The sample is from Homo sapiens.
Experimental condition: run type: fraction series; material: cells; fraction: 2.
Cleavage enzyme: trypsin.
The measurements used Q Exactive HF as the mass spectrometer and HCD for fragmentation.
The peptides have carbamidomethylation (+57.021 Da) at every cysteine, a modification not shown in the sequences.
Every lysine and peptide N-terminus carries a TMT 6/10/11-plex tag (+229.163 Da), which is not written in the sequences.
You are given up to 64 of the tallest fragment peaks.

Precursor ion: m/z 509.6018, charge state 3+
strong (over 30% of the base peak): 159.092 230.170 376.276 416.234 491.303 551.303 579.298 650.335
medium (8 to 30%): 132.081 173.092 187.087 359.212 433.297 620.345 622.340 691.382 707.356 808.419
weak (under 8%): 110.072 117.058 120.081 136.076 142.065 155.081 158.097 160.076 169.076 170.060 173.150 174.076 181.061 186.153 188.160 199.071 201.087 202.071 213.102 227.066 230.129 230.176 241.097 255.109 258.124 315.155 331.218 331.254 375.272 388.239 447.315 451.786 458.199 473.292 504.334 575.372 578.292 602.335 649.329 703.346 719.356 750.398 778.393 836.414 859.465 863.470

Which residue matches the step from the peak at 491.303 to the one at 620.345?
The peaks are 129.042 apart, matching glutamate (E) with residue mass 129.043.

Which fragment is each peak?
376.276  y1 +K
491.303  y2 +D
620.345  y3 +E
691.382  y4 +A
359.212  b1 +E
416.234  b2 +G
579.298  b3 +Y
650.335  b4 +A
836.414  b5 +W
473.292  y2-H2O
602.335  y3-H2O
331.218  a1
388.239  a2
551.303  a3
622.340  a4
808.419  a5
173.092  int AE-CO
201.087  int AE
230.129  int AW-CO
258.124  int AW
136.076  imm(Y)
159.092  imm(W)
230.170  cleaved tag

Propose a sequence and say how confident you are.
1. EGYAWAEDK	99%

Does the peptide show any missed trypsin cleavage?
None present.

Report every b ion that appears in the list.
b1, b2, b3, b4 and b5.

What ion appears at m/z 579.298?
It is b3 at m/z 579.298: the first 3 residues (EGY), charge 1+.